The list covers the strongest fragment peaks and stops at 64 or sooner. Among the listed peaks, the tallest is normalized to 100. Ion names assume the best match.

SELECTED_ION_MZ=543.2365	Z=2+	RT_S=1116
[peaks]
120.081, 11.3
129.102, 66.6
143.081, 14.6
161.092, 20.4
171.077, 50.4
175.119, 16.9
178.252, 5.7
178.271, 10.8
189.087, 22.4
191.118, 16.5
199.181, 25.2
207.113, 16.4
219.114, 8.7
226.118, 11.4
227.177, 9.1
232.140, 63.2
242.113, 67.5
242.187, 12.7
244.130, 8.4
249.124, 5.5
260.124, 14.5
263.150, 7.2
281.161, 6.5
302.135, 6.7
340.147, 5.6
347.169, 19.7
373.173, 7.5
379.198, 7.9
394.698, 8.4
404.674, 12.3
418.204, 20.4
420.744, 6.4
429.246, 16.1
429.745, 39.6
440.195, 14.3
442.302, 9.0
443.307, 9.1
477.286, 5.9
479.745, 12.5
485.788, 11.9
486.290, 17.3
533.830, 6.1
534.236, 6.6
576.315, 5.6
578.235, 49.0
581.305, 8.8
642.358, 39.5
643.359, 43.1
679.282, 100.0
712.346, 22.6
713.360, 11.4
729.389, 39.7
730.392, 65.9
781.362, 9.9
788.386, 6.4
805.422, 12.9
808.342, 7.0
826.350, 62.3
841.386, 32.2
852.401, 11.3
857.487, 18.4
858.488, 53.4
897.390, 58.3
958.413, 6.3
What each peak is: 679.282 y6 | 242.113 b3-H2O | 232.140 y2 | 826.350 y7 | 897.390 y8 | 171.077 b2-H2O | 578.235 y5 | 189.087 b2 | 161.092 a2 | 418.204 y4 | 347.169 y3 | 175.119 y1 | 191.118 internal-AF-CO | 260.124 b3 | 440.195 y8-H2O^2 | 404.674 y7-H2O^2 | 120.081 immonium F | 219.114 internal-AF | 808.342 y7-H2O | 534.236 prec-H2O^2 | 340.147 y6^2 | 249.124 internal-FT
Sequences that fit:
  STAFTC(+57.02)AN(+0.98)GR (99%)
Mods: carbamidomethylation on C6 and deamidation on N8
Cleavages seen: 8 of 9
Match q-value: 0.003
Protein's organism: Mus musculus
Stretches of unproven order: S1-T2

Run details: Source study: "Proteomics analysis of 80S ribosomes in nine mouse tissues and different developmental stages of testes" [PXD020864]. Taxon: Mus musculus. The digestion used trypsin. Spectra were recorded on Orbitrap Fusion Lumos using HCD fragmentation.